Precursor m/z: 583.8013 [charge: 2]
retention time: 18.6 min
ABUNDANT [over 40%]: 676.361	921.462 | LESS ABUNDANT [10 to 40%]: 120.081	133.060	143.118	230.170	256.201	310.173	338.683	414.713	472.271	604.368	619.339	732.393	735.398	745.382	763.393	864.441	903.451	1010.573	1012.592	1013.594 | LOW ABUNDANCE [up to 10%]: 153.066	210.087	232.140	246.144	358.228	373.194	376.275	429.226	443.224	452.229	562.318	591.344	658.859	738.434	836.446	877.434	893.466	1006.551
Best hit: [TMT6plex]-GAGGFGSTGIN
Certainty: 0.99
Chemical formula: C47[13C]4H80N13[15N]O17 | Error: -4.3 ppm | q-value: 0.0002 | Precursor neutral mass: 1165.588 Da | Order not shown by the fragments: G1-A2
Assigned peaks: {"921.462": "b9", "676.361": "b6", "133.060": "y1", "619.339": "b5", "472.271": "b4", "763.393": "b7", "864.441": "b8", "230.170": "tag ion", "903.451": "b9-H2O", "120.081": "immonium F", "735.398": "a7", "745.382": "b7-H2O", "591.344": "a5", "836.446": "a8", "893.466": "a9", "358.228": "b2", "246.144": "y2"}

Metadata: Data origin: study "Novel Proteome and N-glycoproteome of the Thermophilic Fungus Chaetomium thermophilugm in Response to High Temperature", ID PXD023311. Sample: Thermochaetoides thermophila. Sample conditions: strain: CGMCC 3.17990; material: mycelium; medium: CCM medium; time: 3 days growth; temperature: 30, 50 and 55 °C mixed in one TMT set; fraction: 3. Digestion protease: trypsin. Instrument = Q Exactive Plus; fragmentation = HCD.